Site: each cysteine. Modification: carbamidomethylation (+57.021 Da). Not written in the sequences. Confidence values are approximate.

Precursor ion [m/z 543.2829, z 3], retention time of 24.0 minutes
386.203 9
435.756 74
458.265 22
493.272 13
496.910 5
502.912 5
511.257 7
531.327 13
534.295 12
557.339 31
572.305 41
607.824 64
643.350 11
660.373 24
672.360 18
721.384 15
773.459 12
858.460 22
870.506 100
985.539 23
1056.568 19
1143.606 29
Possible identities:
1. ADGGLASADPIEKVER - 99%
Chemical formula: C68H114N20O26 | Monoisotopic mass: 1626.8213 Da | Explained intensity: 78% | Bonds covered: 9 of 15 | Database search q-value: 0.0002 | Order not fixed by the main ion series: A1-D2, G3-L5, K13-R16
Fragment matches: 870.506 y7; 435.756 y7^2; 607.824 y11^2; 572.305 y10^2; 1143.606 y10; 660.373 y5; 985.539 y8; 1056.568 y9; 721.384 y14^2; 531.327 y4; 493.272 y8^2; 773.459 y6; 643.350 y5-NH3; 386.203 y3-NH3

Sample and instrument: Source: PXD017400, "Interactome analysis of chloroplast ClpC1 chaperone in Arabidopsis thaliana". Species of origin: Arabidopsis thaliana. Conditions of this sample: material: rosette leaf, StrepTactin affinity eluate. Proteolysis was carried out with trypsin. The mass spectrometer was Q Exactive.